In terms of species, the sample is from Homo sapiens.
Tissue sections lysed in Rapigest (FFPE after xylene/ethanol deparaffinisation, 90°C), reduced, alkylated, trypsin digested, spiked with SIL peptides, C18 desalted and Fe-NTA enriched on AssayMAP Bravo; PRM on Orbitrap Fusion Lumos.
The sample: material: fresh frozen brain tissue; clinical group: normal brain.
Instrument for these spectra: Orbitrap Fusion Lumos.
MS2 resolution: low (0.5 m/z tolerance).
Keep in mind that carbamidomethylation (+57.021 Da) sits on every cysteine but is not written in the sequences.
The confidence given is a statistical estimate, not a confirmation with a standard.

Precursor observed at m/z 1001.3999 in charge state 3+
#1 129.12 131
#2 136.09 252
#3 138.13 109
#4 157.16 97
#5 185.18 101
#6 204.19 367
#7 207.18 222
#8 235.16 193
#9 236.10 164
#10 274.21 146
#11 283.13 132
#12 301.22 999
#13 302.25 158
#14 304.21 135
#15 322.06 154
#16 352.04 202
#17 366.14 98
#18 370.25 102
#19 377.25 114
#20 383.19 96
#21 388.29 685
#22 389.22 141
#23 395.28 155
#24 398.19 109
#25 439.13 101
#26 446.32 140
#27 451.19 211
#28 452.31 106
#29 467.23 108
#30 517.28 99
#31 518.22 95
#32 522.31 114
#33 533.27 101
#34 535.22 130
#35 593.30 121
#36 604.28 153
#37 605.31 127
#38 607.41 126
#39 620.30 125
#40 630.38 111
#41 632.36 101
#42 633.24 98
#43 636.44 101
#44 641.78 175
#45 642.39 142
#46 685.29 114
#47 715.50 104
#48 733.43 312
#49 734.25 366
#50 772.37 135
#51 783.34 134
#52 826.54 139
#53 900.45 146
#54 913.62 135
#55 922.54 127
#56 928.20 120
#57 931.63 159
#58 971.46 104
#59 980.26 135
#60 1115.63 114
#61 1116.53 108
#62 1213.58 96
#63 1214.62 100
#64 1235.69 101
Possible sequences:
  AYS[Phospho]YFASSSPPLSPSS[Phospho]PSES[Phospho]PTFSPGK - 95%
Modifications: phosphorylation on S3, phosphorylation on S16 and phosphorylation on S20 | Formula: C125H183N28O52P3 | Monoisotopic mass: 3001.1749 Da | Organism: Homo sapiens | Measured neutral mass: 3001.178 Da | Order not shown by the fragments: A1-Y2, S3-A6, P11-L12, S13-P14, S15-S16, S18-E19, G26-K27
Marked peaks: 301.22 y3, 388.29 y4, 204.19 y2, 734.25 y13++, 733.43 y7, 136.09 imm. Y, 207.18 a2, 235.16 b2, 931.63 y17++, 900.45 y8, 389.22 y4 iso1, 826.54 y15++, 772.37 b7-H3PO4, 304.21 b3-H3PO4, 980.26 y18++, 783.34 b6, 283.13 y3-H2O or b4++, 129.12 y1-H2O, 535.22 y5, 607.41 y11++, 685.29 b6-H3PO4 or y13-H3PO4++, 1115.63 y11-H3PO4, 1116.53 y10, 467.23 b4-H3PO4, 370.25 y4-H2O, 636.44 y6, 517.28 y5-H2O, 1213.58 y11